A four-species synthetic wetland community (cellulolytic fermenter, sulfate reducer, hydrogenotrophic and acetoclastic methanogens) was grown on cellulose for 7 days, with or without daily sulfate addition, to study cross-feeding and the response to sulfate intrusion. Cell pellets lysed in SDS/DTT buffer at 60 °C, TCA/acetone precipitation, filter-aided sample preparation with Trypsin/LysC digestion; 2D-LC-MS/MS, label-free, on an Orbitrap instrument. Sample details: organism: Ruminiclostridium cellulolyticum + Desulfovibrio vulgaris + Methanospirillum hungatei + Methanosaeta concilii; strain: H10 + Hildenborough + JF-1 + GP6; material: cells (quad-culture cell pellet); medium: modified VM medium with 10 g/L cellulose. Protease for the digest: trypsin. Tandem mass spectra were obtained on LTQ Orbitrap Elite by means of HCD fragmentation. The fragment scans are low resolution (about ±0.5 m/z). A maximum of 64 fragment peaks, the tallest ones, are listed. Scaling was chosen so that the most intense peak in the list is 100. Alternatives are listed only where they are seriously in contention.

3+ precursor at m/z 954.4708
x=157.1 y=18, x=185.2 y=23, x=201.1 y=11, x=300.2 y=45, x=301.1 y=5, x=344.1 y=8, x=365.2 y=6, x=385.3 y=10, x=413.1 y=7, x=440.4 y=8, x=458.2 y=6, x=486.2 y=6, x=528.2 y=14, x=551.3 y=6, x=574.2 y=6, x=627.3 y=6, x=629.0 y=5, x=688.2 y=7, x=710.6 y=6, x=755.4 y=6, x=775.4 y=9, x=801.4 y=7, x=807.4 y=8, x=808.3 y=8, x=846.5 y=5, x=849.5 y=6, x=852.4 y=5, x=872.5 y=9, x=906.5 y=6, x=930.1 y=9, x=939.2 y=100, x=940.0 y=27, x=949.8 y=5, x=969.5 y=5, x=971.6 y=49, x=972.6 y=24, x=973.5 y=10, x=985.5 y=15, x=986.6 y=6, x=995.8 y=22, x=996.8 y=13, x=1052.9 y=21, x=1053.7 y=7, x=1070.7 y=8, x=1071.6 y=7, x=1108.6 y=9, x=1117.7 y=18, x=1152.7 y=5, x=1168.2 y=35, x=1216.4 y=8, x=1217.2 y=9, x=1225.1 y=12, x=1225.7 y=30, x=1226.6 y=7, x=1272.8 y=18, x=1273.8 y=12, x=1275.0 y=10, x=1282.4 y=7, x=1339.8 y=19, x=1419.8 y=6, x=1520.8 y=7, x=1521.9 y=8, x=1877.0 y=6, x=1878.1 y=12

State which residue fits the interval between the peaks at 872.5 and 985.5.
The gap amounts to 113.0; the matching residue is leucine or isoleucine (L/I) at residue mass 113.1.

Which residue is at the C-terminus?
The residue is lysine (K).

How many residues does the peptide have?
The peptide is 26 residues long.

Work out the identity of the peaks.
a2 at 157.1, b2 at 185.2, b3 at 300.2, y3 at 365.2, a4 at 385.3, y8²⁺ at 486.2, b5 at 528.2, y4 at 551.3, y12²⁺ at 710.6, y6 at 775.4, b8 at 872.5, y17-H2O²⁺ at 930.1, y17²⁺ at 939.2, y8 at 971.6, y8 13C at 972.6, b9 at 985.5, y18²⁺ at 995.8, y19²⁺ at 1052.9, y9 at 1070.7, b11-NH3 at 1152.7, y22²⁺ at 1225.1, y11 at 1272.8, y11 13C at 1273.8, y12 at 1419.8, y13 at 1520.8, y13 13C at 1521.9, y17 at 1877.0

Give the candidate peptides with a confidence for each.
ALDIDTENLPSTATFSDVPVSHWAFK
Probability: 0.99

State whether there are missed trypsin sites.
No, none.

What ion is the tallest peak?
m/z 939.2 represents y17²⁺, namely the last 17 residues (PSTATFSDVPVSHWAFK), charge 2+.

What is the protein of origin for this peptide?
S-layer domain protein (Ccel_1376, B8I1D2, Ruminiclostridium cellulolyticum), residues 83 to 108.

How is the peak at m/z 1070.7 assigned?
The annotation at m/z 1070.7 is y9, which stands for the last 9 residues (VPVSHWAFK), charge 1+.